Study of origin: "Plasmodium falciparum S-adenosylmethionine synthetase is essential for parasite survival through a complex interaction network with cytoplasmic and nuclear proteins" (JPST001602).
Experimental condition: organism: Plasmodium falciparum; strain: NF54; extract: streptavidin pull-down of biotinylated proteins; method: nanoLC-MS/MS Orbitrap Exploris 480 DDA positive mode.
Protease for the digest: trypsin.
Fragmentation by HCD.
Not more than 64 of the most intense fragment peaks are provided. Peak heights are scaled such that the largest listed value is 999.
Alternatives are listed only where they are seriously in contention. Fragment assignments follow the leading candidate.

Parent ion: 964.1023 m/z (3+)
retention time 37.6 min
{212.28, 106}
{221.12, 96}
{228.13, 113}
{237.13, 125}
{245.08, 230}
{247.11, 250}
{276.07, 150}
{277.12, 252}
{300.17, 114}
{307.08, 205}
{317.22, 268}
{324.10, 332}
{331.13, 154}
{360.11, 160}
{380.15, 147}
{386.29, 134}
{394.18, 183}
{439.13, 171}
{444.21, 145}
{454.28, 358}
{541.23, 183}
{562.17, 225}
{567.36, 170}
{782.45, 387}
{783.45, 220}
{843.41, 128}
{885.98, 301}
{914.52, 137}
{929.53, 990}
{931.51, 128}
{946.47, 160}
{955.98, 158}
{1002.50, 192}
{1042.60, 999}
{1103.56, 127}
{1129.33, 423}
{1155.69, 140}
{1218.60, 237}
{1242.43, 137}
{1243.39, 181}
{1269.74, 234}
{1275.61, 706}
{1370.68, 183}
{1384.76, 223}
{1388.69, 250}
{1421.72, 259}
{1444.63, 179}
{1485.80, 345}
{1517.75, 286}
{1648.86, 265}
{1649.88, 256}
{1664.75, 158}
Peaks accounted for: 317.22 (y3 +GLK), 454.28 (y4 +H), 567.36 (y5 +I), 782.45 (y7 +SQ), 929.53 (y8 +F), 1042.60 (y9 +I), 1155.69 (y10 +I), 1269.74 (y11 +N), 1384.76 (y12 +D), 1485.80 (y13 +T), 1648.86 (y14 +Y), 324.10 (b2 +YC(+57.02)), 439.13 (b3 +D), 1129.33 (b9), 1242.43 (b10 +I), 228.13 (NI internal), 245.08 (DE internal), 276.07 (C(+57.02)D internal), 331.13 (TDN internal), 360.11 (DDE internal), 380.15 (YTD internal), 444.21 (TDNI internal)
Peptide candidates:
#1 YC(+57.02)DESDDEDIYTDNIIFSQIHGLK: 99%
Modified residues: carbamidomethylation on C2; Elemental formula: C125H184N30O47S; Precursor mass error: +6.9 ppm; Matched intensity: 52%; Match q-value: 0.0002; Stretches of unproven order: Y1-C2, E4-D9, S18-Q19, G22-K24
Apparently also in the isolation window: YTFEIGDTSLYSEYIK, charge 2, m/z 964.97; its peaks: 541.23 (b4), 1103.56 (y9), 1275.61 (y11), 1388.69 (y12), 1517.75 (y13)